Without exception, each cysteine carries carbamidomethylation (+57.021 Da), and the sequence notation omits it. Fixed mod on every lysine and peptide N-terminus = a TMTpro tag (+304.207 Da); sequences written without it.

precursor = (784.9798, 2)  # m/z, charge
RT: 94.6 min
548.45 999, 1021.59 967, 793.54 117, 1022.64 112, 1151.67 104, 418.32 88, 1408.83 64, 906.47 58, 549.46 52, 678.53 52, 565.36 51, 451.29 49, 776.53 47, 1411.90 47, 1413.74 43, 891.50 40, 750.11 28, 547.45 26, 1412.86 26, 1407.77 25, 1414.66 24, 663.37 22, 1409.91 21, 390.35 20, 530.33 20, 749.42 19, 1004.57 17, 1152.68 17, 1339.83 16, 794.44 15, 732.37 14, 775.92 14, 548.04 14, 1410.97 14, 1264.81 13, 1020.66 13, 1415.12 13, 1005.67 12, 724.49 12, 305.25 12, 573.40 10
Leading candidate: IFLDLDPK
Match probability: 99%
Mods: only the fixed ones
Theoretical neutral mass: 1567.9471 Da
Bonds covered: 7 of 7
Order not shown by the fragments: none
Fragment assignments: y(1) at 451.29; y(2) at 548.45; y(3) at 663.37; y(5) at 891.50; y(7) at 1151.67; b(1) at 418.32; b(2) at 565.36; b(3) at 678.53; b(4) at 793.54; b(5) at 906.47; b(6) at 1021.59; y(2)-H2O at 530.33; b(2)-H2O at 547.45; a(1) at 390.35; y(2) isotope at 549.46; b(4) isotope at 794.44; b(6) isotope at 1022.64; y(7) isotope at 1152.68

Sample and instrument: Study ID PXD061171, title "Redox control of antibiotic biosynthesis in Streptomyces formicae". Species sampled: Streptomyces formicae. The sample: material: whole-cell biomass; medium: SFM agar; time: 5 days growth. The peptides come from proteins digested with trypsin. Fragmentation was carried out by CID, with Orbitrap Eclipse as the instrument. Expect fragment mass errors of up to 0.5 m/z.